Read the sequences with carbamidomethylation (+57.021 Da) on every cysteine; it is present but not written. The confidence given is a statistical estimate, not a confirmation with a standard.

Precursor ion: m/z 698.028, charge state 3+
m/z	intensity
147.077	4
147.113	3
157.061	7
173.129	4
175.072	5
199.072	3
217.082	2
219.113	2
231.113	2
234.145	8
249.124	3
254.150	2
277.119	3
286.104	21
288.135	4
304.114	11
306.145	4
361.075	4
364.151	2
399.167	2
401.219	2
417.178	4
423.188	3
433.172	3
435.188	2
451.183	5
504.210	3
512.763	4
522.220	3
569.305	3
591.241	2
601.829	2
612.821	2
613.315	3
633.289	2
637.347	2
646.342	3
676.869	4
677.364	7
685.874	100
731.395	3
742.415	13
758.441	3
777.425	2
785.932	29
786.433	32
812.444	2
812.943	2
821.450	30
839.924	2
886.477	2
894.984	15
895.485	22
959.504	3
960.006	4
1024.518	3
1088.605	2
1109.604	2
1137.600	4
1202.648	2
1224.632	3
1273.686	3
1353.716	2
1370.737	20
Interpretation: SSEFASIPANSSRPLSNISK (confident)
Modified residues: none; Elemental formula: C89H146N26O32; Bonds covered: 12 of 19; Protein: G2 and S phase-expressed protein 1 (GTSE1, Q9NYZ3); Protein positions: 353-372; Protein's organism: Homo sapiens; Residues the ladder does not order: S11-R13, P14-I18
Identified fragments: a2+ = 147.077; y1+ = 147.113; b2-H2O+ = 157.061; b2+ = 175.072; internal SE-H2O = 199.072; internal SE = 217.082; internal FA = 219.113; y2+ = 234.145; internal EF-CO = 249.124; internal EF = 277.119; b3-H2O+ = 286.104; internal FAS-H2O = 288.135; b3+ = 304.114; internal FAS = 306.145; internal SEF = 364.151; a4+ = 423.188; b4-H2O+ = 433.172; internal SEFA = 435.188; b4+ = 451.183; b5-H2O+ = 504.210; b5+ = 522.220; b6-H2O+ = 591.241; y11++ = 601.829; y12++ = 637.347; y13-H2O++ = 676.869; y13-NH3++ = 677.364; y13++ = 685.874; y14++ = 742.415; y7+ = 758.441; y15-NH3++ = 777.425; y15++ = 785.932; y15++ iso1 = 786.433; y16-H2O++ = 812.444; y16-NH3++ = 812.943; y16++ = 821.450; y17-NH3++ = 886.477; y17++ = 894.984; y17++ iso1 = 895.485; y18++ = 959.504; y18++ iso1 = 960.006; y10+ = 1088.605; y11+ = 1202.648; y12+ = 1273.686; y13-NH3+ = 1353.716; y13+ = 1370.737

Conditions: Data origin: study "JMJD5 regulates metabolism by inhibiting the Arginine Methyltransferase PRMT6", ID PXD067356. Species in the dataset: Homo sapiens and Mus musculus. Conditions of this sample: genotype: JMJD5 catalytically dead mutant. Digestion protease: trypsin. Acquired on Orbitrap Fusion Lumos with HCD.